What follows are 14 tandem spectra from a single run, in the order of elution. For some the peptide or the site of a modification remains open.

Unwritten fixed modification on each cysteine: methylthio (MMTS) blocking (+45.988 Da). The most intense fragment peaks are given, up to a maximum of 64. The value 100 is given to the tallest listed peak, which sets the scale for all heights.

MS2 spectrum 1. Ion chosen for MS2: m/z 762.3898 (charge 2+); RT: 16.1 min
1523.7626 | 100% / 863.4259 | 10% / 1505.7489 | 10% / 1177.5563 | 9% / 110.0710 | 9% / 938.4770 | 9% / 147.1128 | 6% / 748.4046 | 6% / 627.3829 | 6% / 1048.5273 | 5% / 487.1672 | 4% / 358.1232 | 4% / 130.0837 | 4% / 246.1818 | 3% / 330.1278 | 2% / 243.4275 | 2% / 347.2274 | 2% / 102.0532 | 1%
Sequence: RLVYTN(+0.98)DQGETVK - 0.85
Monoisotopic mass: 1522.7627 Da
Matched peaks:
| m/z | ion |
|---|---|
| 130.0837 | y1-NH3+ |
| 147.1128 | y1+ |
| 246.1818 | y2+ |
| 347.2274 | y3+ |
| 748.4046 | b6+ |
| 863.4259 | b7+ |
| 1177.5563 | b10+ |
| 1523.7626 | precursor+ |

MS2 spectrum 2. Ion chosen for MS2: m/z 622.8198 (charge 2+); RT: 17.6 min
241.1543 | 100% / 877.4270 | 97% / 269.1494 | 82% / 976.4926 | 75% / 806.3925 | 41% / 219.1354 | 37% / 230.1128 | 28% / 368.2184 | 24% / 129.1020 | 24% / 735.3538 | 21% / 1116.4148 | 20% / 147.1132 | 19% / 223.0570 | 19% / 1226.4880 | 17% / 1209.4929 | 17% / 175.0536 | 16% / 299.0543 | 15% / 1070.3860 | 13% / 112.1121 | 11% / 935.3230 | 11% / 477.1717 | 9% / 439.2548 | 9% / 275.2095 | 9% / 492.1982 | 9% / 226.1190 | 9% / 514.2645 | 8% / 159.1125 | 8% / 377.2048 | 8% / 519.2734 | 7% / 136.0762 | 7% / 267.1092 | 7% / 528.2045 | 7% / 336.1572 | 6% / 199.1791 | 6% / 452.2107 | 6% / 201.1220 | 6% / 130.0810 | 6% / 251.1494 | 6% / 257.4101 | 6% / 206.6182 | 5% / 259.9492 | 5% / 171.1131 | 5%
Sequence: (+26.02)-ELVAASEDEKK - 0.85
Monoisotopic mass: 1243.6296 Da
Matched peaks:
| m/z | ion |
|---|---|
| 129.1020 | y1-H2O+ |
| 147.1132 | y1+ |
| 171.1131 | internal VA |
| 230.1128 | internal AAS |
| 241.1543 | a2+ |
| 269.1494 | b2+ |
| 275.2095 | y2+ |
| 368.2184 | b3+ |
| 439.2548 | b4+ |
| 519.2734 | y4+ |
| 735.3538 | y6+ |
| 806.3925 | y7+ |
| 877.4270 | y8+ |
| 976.4926 | y9+ |

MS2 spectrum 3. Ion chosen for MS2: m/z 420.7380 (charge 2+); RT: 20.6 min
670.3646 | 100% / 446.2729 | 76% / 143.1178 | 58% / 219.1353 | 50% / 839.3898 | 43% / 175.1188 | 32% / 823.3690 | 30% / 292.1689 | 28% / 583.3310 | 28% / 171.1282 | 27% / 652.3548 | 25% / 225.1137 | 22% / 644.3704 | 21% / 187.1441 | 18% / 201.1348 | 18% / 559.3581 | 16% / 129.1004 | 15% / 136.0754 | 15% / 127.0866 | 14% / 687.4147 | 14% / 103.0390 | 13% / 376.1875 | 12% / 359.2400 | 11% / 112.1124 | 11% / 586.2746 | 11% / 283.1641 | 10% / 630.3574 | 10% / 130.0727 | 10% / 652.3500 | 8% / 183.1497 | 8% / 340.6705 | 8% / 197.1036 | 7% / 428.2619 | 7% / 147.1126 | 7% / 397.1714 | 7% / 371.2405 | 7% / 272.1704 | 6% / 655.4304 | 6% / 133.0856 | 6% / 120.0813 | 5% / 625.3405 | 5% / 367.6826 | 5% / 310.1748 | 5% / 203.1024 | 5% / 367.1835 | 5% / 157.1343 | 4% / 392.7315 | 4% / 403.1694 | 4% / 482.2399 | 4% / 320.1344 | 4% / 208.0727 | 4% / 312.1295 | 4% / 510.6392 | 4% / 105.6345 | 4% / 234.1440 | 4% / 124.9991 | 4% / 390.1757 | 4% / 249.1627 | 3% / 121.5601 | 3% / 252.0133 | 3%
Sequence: GLSHSLAR - 0.98
Monoisotopic mass: 839.4613 Da
Matched peaks:
| m/z | ion |
|---|---|
| 143.1178 | a2+ |
| 175.1188 | y1+ |
| 283.1641 | y5-H2O++ |
| 292.1689 | y5++ |
| 312.1295 | internal SHS |
| 359.2400 | y3+ |
| 428.2619 | y4-H2O+ |
| 446.2729 | y4+ |
| 482.2399 | b5+ |
| 583.3310 | y5+ |
| 652.3548 | y6-H2O+ |
| 670.3646 | y6+ |

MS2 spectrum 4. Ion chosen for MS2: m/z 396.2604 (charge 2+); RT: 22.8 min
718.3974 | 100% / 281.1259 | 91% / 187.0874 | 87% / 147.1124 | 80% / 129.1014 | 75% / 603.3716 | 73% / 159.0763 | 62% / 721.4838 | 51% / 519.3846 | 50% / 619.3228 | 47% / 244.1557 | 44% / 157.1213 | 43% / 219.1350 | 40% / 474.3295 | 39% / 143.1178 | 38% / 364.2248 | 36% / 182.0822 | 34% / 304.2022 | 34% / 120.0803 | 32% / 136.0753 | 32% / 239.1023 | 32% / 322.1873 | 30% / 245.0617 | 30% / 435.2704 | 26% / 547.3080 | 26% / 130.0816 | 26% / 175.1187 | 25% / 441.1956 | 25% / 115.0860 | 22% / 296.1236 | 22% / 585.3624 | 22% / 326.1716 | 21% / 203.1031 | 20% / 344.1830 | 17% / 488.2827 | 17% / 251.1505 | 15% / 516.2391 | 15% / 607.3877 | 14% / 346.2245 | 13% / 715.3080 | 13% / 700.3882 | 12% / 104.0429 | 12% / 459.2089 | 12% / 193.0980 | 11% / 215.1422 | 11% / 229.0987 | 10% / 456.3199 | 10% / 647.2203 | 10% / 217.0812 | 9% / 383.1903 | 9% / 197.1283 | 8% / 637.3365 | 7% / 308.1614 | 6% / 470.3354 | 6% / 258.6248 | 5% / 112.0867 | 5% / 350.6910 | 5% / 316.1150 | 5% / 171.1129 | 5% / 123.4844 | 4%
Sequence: none found

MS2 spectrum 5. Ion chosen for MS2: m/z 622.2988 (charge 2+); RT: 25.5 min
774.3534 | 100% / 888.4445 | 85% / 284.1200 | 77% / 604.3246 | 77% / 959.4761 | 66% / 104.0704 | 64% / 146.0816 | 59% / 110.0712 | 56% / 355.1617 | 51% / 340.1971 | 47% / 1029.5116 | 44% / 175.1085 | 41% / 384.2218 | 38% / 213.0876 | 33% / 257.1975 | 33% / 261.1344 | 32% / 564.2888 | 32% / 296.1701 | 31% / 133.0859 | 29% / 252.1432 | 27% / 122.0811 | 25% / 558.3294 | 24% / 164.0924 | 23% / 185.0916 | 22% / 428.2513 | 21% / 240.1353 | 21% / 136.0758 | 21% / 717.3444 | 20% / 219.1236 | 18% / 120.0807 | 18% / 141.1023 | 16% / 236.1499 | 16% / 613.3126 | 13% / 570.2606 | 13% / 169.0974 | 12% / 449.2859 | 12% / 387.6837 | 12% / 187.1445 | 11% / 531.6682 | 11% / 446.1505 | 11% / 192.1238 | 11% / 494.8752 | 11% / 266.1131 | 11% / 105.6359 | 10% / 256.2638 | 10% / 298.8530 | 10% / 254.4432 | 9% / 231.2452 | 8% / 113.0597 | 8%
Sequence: DPAALGFHEER as its M+2 isotope - 0.90
Monoisotopic mass: 1240.5836 Da
Matched peaks:
| m/z | ion |
|---|---|
| 110.0712 | imm H |
| 120.0807 | imm F |
| 185.0916 | a2+ |
| 213.0876 | b2+ |
| 240.1353 | internal PAA |
| 266.1131 | b3-H2O+ |
| 284.1200 | b3+ |
| 355.1617 | b4+ |
| 387.6837 | y6++ |
| 570.2606 | y4+ |
| 717.3444 | y5+ |
| 774.3534 | y6+ |
| 1029.5116 | y9+ |

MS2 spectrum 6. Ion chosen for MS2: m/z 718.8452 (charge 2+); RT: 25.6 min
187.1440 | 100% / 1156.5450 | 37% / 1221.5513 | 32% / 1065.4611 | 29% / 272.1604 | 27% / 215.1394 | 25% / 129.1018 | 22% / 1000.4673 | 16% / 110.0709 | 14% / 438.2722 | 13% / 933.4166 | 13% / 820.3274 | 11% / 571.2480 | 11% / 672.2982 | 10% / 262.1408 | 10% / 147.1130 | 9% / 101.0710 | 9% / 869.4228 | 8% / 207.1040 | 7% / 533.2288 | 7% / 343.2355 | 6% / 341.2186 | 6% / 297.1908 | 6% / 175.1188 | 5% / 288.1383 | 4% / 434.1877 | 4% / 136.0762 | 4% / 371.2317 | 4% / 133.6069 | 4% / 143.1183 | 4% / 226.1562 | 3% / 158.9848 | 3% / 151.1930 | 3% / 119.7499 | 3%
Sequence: TIGVM(+15.99)IMTHGDDK as its M+3 isotope - 0.65; or TIGVMIM(+15.99)THGDDK as its M+3 isotope - 0.30
Matched peaks for the leading candidate:
| m/z | ion |
|---|---|
| 110.0709 | imm H |
| 129.1018 | y1-H2O+ |
| 147.1130 | y1+ |
| 187.1440 | a2+ |
| 215.1394 | b2+ |
| 262.1408 | y2+ |
| 272.1604 | b3+ |
| 343.2355 | a4+ |
| 371.2317 | b4+ |
| 434.1877 | y4+ |
| 571.2480 | y5+ |
| 672.2982 | y6+ |

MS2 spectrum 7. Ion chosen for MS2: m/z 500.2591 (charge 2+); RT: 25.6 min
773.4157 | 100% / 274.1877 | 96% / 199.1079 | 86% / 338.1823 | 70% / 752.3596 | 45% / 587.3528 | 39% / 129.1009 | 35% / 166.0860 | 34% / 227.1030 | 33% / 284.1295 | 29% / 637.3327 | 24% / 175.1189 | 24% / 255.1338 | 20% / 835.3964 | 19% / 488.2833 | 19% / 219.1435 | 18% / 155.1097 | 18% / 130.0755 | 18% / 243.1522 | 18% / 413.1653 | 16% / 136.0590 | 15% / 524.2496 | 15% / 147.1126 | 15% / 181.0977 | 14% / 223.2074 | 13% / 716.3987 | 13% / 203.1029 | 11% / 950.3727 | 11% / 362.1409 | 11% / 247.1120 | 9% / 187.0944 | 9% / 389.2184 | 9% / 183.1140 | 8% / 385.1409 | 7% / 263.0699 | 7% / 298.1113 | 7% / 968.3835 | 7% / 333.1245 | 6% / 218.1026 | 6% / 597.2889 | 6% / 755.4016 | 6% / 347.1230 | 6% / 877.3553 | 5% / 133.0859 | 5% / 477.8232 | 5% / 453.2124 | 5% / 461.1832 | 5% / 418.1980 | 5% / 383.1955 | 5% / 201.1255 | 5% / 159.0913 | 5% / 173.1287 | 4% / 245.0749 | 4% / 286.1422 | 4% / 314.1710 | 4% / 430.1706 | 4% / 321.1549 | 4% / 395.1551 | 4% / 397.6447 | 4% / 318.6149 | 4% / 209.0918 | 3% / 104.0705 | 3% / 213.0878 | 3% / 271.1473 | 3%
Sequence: (+26.02)-EAGEVVDVR - 0.90
Monoisotopic mass: 998.5033 Da
Matched peaks:
| m/z | ion |
|---|---|
| 175.1189 | y1+ |
| 199.1079 | a2+ |
| 209.0918 | b2-H2O+ |
| 227.1030 | b2+ |
| 274.1877 | y2+ |
| 286.1422 | internal GEV |
| 314.1710 | internal VVD |
| 389.2184 | y3+ |
| 395.1551 | b4-H2O+ |
| 413.1653 | b4+ |
| 488.2833 | y4+ |
| 587.3528 | y5+ |
| 716.3987 | y6+ |
| 755.4016 | y7-H2O+ |
| 773.4157 | y7+ |

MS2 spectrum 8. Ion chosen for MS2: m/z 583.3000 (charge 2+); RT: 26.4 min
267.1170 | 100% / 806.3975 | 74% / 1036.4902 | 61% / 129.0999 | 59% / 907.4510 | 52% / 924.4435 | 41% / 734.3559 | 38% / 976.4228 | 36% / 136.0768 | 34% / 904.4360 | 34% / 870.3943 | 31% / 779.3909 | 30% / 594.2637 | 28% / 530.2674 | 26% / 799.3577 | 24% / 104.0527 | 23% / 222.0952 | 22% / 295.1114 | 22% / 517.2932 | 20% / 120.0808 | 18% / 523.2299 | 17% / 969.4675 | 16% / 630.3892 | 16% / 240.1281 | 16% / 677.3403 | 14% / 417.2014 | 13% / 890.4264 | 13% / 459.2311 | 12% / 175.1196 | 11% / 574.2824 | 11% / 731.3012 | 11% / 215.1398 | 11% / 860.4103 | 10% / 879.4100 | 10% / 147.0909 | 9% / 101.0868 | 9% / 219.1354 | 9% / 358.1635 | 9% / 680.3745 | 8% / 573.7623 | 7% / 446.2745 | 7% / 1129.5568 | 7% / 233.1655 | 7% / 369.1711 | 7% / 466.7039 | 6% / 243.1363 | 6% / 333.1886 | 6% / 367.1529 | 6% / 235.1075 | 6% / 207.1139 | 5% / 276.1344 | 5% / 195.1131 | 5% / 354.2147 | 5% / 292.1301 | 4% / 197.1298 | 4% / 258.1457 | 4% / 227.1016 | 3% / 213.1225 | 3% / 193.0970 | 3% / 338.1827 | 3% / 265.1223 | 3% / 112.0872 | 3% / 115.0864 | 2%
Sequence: KEQCLALGTR as its M+1 isotope - 0.99
Monoisotopic mass: 1163.5791 Da
Matched peaks:
| m/z | ion |
|---|---|
| 112.0872 | imm R-NH3 |
| 175.1196 | y1+ |
| 258.1457 | b2+ |
| 333.1886 | y3+ |
| 446.2745 | y4+ |
| 574.2824 | precursor-NH3++ |
| 630.3892 | y6+ |
| 779.3909 | y7+ |
| 890.4264 | y8-NH3+ |
| 907.4510 | y8+ |
| 1036.4902 | y9+ |

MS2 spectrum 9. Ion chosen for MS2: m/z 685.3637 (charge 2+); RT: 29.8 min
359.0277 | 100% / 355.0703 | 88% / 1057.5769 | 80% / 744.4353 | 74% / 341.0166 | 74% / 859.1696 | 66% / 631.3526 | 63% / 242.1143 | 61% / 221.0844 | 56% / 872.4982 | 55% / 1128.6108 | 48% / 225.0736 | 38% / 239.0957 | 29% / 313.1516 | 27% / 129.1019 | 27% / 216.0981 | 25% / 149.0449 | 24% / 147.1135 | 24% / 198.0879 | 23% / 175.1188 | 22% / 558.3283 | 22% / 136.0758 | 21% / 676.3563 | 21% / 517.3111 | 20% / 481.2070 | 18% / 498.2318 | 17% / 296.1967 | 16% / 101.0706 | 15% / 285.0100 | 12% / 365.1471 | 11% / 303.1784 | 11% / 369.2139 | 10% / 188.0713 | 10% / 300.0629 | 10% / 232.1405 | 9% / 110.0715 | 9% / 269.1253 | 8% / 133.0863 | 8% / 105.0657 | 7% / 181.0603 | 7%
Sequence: (+26.02)-TNANAQINTLAGR - 0.60
Matched peaks:
| m/z | ion |
|---|---|
| 101.0706 | imm Q |
| 175.1188 | y1+ |
| 198.0879 | internal NT-H2O |
| 216.0981 | internal NT |
| 232.1405 | y2+ |
| 242.1143 | b2+ |
| 303.1784 | y3+ |
| 313.1516 | b3+ |
| 481.2070 | b5-NH3+ |
| 498.2318 | b5+ |
| 517.3111 | y5+ |
| 631.3526 | y6+ |
| 676.3563 | precursor-H2O++ |
| 744.4353 | y7+ |
| 872.4982 | y8+ |
| 1057.5769 | y10+ |
| 1128.6108 | y11+ |

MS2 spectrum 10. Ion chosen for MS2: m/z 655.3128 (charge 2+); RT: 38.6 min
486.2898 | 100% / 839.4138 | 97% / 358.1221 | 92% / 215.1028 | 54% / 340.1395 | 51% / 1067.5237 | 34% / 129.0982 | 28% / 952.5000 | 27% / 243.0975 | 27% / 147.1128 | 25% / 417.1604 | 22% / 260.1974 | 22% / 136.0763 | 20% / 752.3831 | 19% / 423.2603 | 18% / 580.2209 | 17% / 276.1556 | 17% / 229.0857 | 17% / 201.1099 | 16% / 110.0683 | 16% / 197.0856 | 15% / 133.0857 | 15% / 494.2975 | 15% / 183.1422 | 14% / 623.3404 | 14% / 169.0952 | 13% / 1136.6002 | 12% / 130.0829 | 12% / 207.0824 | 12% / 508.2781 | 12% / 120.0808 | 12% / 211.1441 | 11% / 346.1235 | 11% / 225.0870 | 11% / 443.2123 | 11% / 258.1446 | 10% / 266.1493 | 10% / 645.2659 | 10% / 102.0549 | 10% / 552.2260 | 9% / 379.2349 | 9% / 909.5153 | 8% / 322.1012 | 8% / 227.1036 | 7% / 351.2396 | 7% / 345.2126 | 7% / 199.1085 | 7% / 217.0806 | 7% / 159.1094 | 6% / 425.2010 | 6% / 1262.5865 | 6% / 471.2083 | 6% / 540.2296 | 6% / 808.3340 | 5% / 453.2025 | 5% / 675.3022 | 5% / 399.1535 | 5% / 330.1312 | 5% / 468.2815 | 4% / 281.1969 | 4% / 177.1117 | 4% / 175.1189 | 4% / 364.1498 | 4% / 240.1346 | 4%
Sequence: (+26.02)-ESDISEEAYIK - 0.85
Monoisotopic mass: 1308.6085 Da
Matched peaks:
| m/z | ion |
|---|---|
| 102.0549 | imm E |
| 136.0763 | imm Y |
| 147.1128 | y1+ |
| 215.1028 | a2+ |
| 217.0806 | internal SE |
| 225.0870 | b2-H2O+ |
| 243.0975 | b2+ |
| 260.1974 | y2+ |
| 330.1312 | a3+ |
| 346.1235 | internal SEE |
| 358.1221 | b3+ |
| 364.1498 | internal EAY |
| 417.1604 | internal SEEA |
| 423.2603 | y3+ |
| 443.2123 | a4+ |
| 453.2025 | b4-H2O+ |
| 471.2083 | b4+ |
| 494.2975 | y4+ |
| 540.2296 | b5-H2O+ |
| 623.3404 | y5+ |
| 752.3831 | y6+ |
| 839.4138 | y7+ |
| 952.5000 | y8+ |
| 1067.5237 | y9+ |

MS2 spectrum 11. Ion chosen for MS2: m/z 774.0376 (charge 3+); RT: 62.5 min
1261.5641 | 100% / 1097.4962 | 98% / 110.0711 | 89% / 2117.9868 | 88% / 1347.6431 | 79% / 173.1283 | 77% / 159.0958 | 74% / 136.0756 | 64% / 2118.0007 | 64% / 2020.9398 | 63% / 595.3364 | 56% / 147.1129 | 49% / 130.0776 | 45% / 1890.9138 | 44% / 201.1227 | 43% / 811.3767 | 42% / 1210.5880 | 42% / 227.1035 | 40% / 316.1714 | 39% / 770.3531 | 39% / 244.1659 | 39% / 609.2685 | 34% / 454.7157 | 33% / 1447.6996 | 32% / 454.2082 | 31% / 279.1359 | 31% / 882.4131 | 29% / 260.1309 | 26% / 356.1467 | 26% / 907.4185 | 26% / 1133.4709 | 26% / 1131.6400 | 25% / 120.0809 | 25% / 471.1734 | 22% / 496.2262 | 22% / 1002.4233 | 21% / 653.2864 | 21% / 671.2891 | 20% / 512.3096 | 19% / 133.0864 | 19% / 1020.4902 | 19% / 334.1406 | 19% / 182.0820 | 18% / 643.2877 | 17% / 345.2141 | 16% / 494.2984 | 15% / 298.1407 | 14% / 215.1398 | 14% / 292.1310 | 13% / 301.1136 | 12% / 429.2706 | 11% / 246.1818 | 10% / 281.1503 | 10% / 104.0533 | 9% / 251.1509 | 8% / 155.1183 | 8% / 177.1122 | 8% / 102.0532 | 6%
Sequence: VTPEEDSLVHISQASLDCTVK as its M+3 isotope - 0.90
Monoisotopic mass: 2316.0977 Da
Matched peaks:
| m/z | ion |
|---|---|
| 110.0711 | imm H |
| 147.1129 | y1+ |
| 173.1283 | a2+ |
| 201.1227 | b2+ |
| 246.1818 | y2+ |
| 356.1467 | internal PEE |
| 471.1734 | internal PEED |
| 496.2262 | y4+ |
| 653.2864 | b6-H2O+ |
| 671.2891 | b6+ |
| 811.3767 | y7+ |
| 882.4131 | y8+ |
| 1097.4962 | y10+ |
| 1210.5880 | y11+ |
| 1347.6431 | y12+ |
| 1890.9138 | y17+ |

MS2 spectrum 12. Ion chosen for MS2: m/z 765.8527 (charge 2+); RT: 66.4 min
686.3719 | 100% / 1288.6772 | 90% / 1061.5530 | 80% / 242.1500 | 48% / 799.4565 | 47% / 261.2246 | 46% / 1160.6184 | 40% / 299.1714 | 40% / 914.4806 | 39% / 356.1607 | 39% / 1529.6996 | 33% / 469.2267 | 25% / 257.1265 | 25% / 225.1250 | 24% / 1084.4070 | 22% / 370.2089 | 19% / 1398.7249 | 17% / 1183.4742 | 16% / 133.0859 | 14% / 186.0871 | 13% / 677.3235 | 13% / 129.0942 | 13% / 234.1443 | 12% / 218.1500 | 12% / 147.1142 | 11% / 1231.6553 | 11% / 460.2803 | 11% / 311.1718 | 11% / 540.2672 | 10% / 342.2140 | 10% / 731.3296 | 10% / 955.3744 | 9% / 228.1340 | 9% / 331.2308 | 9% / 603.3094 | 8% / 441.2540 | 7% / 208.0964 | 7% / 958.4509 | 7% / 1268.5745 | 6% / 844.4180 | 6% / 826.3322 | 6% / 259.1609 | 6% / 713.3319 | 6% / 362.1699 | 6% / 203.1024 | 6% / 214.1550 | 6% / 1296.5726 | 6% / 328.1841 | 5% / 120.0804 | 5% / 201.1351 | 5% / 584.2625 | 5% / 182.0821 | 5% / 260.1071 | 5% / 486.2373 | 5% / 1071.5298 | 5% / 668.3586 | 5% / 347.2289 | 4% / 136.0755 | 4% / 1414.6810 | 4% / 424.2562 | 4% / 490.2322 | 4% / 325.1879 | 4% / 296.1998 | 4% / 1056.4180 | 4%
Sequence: DRCEYLEEVLSK as its M+1 isotope - 0.99
Monoisotopic mass: 1528.6902 Da
Matched peaks:
| m/z | ion |
|---|---|
| 136.0755 | imm Y |
| 147.1142 | y1+ |
| 234.1443 | y2+ |
| 347.2289 | y3+ |
| 686.3719 | y6-H2O+ |
| 799.4565 | y7-H2O+ |
| 826.3322 | b6+ |
| 955.3744 | b7+ |
| 1056.4180 | a8+ |
| 1084.4070 | b8+ |
| 1183.4742 | b9+ |
| 1268.5745 | a10+ |
| 1296.5726 | b10+ |
| 1414.6810 | y11+ |
| 1529.6996 | precursor+ |

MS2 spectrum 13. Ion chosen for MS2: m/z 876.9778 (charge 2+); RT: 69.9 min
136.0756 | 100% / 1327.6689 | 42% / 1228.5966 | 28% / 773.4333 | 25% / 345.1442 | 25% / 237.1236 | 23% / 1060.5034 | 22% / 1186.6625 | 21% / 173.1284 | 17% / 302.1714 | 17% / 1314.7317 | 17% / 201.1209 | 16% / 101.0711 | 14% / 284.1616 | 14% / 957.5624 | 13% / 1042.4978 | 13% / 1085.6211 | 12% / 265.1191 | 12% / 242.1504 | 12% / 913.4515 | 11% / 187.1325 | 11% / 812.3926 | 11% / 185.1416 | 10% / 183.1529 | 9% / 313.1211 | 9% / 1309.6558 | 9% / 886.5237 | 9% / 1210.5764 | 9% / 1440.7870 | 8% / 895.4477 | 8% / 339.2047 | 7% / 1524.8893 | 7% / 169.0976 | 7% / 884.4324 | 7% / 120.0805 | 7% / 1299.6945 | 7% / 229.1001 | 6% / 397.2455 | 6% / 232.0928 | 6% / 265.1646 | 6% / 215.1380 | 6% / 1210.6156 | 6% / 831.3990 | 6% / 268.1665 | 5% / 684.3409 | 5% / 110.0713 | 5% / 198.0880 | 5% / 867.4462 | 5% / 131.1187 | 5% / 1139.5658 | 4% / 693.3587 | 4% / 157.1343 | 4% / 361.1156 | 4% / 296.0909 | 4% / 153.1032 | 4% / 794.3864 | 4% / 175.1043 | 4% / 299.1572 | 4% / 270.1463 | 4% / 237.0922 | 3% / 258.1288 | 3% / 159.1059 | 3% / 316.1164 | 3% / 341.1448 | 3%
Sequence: PMPIQTQALPIIMSGR - 0.90
Monoisotopic mass: 1751.9426 Da
Matched peaks:
| m/z | ion |
|---|---|
| 101.0711 | imm Q |
| 229.1001 | b2+ |
| 773.4333 | y7+ |
| 867.4462 | b8+ |
| 886.5237 | y8+ |
| 957.5624 | y9+ |
| 1085.6211 | y10+ |
| 1186.6625 | y11+ |
| 1314.7317 | y12+ |

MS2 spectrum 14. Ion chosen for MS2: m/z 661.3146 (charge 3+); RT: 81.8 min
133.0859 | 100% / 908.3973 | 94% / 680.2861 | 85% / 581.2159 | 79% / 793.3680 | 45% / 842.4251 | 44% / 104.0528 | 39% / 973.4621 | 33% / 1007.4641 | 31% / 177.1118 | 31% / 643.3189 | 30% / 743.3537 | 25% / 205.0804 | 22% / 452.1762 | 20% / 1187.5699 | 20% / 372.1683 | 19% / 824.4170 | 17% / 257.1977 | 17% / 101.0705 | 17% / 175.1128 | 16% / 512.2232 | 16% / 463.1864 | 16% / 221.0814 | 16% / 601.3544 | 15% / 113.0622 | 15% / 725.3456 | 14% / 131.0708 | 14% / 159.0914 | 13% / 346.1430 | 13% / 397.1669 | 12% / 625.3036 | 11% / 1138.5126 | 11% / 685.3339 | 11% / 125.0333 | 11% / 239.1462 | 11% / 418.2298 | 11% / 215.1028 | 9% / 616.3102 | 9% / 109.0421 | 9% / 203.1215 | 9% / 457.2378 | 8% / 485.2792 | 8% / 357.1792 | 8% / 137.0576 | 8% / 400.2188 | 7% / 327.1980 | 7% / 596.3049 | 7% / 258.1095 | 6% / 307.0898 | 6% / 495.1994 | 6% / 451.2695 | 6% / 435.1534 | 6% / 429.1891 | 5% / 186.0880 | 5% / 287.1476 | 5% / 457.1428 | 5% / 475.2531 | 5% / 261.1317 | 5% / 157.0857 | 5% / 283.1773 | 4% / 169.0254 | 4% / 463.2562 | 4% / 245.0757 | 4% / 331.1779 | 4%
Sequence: EDLKQEVMVDLVEQCR as its M+2 isotope - 0.99
Monoisotopic mass: 1978.9162 Da
Matched peaks:
| m/z | ion |
|---|---|
| 101.0705 | imm Q |
| 104.0528 | imm M |
| 215.1028 | internal VD |
| 245.0757 | b2+ |
| 258.1095 | internal QE |
| 307.0898 | y2-NH3+ |
| 346.1430 | internal MVD |
| 357.1792 | internal QEV |
| 435.1534 | y3-NH3+ |
| 452.1762 | y3+ |
| 581.2159 | y4+ |
| 596.3049 | b5-H2O+ |
| 680.2861 | y5+ |
| 725.3456 | b6-H2O+ |
| 743.3537 | b6+ |
| 793.3680 | y6+ |
| 824.4170 | b7-H2O+ |
| 842.4251 | b7+ |
| 908.3973 | y7+ |
| 973.4621 | b8+ |
| 1007.4641 | y8+ |
| 1138.5126 | y9+ |
| 1187.5699 | b10+ |

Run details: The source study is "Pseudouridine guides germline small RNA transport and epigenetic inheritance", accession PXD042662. The sample derives from Arabidopsis thaliana. The study asks whether pseudouridine marks inherited germline small RNAs in Arabidopsis and mouse. This proteomics part immunoprecipitates GFP-tagged NHP2, a cofactor of the pseudouridine synthase DKC1, from Arabidopsis plants and compares it with control immunoprecipitations from wild-type Col-0 plants to find interacting proteins such as Argonautes. Anti-GFP magnetic bead co-IP from GFP-NHP2 or Col-0 tissue; in-solution trypsin digestion (TCEP, MMTS); Evosep One 88 min gradient on C18 column; Orbitrap Exploris 480, positive mode DDA, HCD. The sample: extract: anti-GFP immunoprecipitation. The digestion used trypsin. Instrument: Orbitrap Exploris 480.